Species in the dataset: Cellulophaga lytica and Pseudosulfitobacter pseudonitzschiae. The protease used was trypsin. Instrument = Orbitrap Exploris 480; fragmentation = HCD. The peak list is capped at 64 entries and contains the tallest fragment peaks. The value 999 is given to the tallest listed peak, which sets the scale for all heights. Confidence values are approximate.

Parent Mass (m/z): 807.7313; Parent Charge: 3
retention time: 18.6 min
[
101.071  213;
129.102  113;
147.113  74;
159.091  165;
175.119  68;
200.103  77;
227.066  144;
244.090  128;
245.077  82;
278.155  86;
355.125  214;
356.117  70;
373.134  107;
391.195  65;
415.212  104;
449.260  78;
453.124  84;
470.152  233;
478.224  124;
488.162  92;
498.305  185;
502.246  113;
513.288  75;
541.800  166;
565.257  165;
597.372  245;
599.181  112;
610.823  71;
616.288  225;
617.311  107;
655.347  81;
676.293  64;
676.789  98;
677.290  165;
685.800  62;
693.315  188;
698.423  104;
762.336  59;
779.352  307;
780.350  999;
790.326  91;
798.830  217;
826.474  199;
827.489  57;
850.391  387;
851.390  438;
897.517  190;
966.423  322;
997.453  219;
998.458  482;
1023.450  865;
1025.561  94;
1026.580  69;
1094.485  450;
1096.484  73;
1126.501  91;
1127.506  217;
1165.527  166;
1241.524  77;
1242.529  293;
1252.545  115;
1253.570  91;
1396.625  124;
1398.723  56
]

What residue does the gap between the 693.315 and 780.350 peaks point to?
The peaks are 87.035 apart, matching serine (S) with residue mass 87.032.

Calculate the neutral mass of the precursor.
Multiplying (m/z − 1.00728) by 3 gives a neutral mass of 2420.172 Da.

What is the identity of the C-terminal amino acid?
Arginine, symbol R.

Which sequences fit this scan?
KAQGIVTQAQGSSAAGWSQSSSER
Confidence in the match: 0.99
Other candidates: none found

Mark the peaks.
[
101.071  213 [immonium Q];
129.102  113 [?];
147.113  74 [?];
159.091  165 [immonium W];
175.119  68 [y1];
200.103  77 [internal AQ];
227.066  144 [?];
244.090  128 [?];
245.077  82 [?];
278.155  86 [?];
355.125  214 [?];
356.117  70 [?];
373.134  107 [?];
391.195  65 [y3];
415.212  104 [?];
449.260  78 [b9++];
453.124  84 [?];
470.152  233 [?];
478.224  124 [y4];
488.162  92 [?];
498.305  185 [b5];
502.246  113 [?];
513.288  75 [b10++];
541.800  166 [b11++];
565.257  165 [y5];
597.372  245 [b6];
599.181  112 [?];
610.823  71 [?];
616.288  225 [?];
617.311  107 [?];
655.347  81 [b14-H2O++];
676.293  64 [y6-NH3];
676.789  98 [?];
677.290  165 [?];
685.800  62 [?];
693.315  188 [y6];
698.423  104 [b7];
762.336  59 [y7-H2O];
779.352  307 [?];
780.350  999 [y7];
790.326  91 [?];
798.830  217 [?];
826.474  199 [b8];
827.489  57 [?];
850.391  387 [?];
851.390  438 [?];
897.517  190 [b9];
966.423  322 [y8];
997.453  219 [?];
998.458  482 [?];
1023.450  865 [y9];
1025.561  94 [b10];
1026.580  69 [?];
1094.485  450 [y10];
1096.484  73 [?];
1126.501  91 [?];
1127.506  217 [?];
1165.527  166 [y11];
1241.524  77 [?];
1242.529  293 [?];
1252.545  115 [y12];
1253.570  91 [?];
1396.625  124 [y14];
1398.723  56 [b15]
]
Probable co-eluting peptide: EDQDEFAYNSHMK/2 at m/z 807.33, with 147.113 is y1, 245.077 is b2, 278.155 is y2, 373.134 is b3, 415.212 is y3, 488.162 is b4, 502.246 is y4, 616.288 is y5, 779.352 is y6, 850.391 is y7, 997.453 is y8, 1126.501 is y9, 1241.524 is y10